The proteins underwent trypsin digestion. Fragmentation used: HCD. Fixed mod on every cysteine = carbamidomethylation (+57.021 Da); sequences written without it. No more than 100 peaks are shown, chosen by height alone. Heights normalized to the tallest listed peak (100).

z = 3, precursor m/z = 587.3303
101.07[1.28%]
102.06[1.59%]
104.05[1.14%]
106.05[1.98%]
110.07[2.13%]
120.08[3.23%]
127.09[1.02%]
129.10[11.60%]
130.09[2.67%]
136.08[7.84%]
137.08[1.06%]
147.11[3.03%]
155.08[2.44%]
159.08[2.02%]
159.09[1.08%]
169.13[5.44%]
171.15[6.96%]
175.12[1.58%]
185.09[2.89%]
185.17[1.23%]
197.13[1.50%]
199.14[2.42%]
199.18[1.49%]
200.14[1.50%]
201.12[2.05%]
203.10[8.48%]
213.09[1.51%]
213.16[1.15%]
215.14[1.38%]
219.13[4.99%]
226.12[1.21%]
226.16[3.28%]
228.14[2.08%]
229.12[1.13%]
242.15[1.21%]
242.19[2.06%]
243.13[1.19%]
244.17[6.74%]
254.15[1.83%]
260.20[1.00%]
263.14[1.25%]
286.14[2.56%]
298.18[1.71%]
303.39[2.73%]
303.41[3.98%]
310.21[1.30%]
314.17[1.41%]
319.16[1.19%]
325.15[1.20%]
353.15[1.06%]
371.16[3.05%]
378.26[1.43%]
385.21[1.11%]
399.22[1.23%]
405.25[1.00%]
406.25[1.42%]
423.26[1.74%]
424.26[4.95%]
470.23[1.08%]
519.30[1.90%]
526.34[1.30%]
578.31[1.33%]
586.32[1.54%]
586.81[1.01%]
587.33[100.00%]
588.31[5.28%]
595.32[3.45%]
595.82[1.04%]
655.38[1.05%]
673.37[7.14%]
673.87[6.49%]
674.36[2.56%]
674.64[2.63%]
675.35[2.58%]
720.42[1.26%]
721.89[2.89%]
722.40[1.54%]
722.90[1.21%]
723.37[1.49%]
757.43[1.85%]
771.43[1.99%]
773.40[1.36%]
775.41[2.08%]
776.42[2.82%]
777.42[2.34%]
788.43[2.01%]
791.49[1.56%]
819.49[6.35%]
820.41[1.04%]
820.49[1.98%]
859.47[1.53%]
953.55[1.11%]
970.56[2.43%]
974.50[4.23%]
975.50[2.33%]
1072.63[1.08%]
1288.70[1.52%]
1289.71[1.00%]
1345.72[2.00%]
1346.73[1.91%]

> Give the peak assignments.
106.05 = y1+, 110.07 = imm(H), 201.12 = y2-H2O+, 219.13 = y2+, 242.19 = b2+, 526.34 = b5+, 587.33 = prec+++, 595.32 = b12++, 595.82 = b12++ isotope, 673.37 = b14++, 673.87 = b14++ isotope, 720.42 = b7+, 721.89 = b15++, 722.40 = b15++ isotope, 722.90 = b15++ 2nd isotope, 771.43 = b16++, 791.49 = a8+, 819.49 = b8+, 820.49 = b8+ isotope, 1288.70 = b13+, 1289.71 = b13+ isotope, 1345.72 = b14+, 1346.73 = b14+ isotope

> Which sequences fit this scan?
LKVNAGHVPGTDVGPVIS
Confidence: high

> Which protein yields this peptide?
Probable methylmalonate-semialdehyde/malonate-semialdehyde dehydrogenase [acylating], mitochondrial (CG17896, Q7KW39), residues 329 to 346 (not unique: other genes encoding it, 2).